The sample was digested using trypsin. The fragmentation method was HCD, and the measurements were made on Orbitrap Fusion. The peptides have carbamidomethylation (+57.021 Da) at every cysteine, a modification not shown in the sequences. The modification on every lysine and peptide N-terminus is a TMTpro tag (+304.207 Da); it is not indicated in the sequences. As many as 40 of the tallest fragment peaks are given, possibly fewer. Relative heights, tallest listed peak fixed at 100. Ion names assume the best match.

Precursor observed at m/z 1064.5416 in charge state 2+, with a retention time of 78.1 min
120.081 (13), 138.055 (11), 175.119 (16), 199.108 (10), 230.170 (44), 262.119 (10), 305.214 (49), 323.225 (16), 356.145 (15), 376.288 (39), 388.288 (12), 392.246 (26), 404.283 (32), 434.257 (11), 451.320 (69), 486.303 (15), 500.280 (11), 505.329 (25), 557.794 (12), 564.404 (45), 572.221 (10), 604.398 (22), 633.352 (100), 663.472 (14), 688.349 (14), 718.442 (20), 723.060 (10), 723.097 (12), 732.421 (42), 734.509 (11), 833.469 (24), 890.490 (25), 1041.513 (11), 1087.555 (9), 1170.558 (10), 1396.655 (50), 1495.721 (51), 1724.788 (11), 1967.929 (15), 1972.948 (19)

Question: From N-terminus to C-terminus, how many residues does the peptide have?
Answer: 15 residues in total.

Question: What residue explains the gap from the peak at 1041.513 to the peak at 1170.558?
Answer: Gap of 129.045 observed, consistent with residue mass 129.043 for glutamate (E).

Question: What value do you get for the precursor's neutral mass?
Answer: 2127.069 Da, found by subtracting 1.00728 from the m/z and multiplying the difference by 2.

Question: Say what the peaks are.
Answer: 633.352 [b3], 1495.721 [y12], 1396.655 [y11], 305.214 [tag ion], 732.421 [b4], 376.288 [a1], 404.283 [b1], 175.119 [y1], 356.145 [int PEE], 486.303 [y4], 120.081 [imm(F)], 1041.513 [y8], 1724.788 [y14], 1170.558 [y9], 1087.555 [b7]

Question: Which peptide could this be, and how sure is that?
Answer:
* VNDVPEEFMYNPLTR (firm)

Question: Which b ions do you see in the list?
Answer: b1, b3, b4 and b7.

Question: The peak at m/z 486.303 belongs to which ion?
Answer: The ion at m/z 486.303 is y4, corresponding to the last 4 residues (PLTR), charge 1+.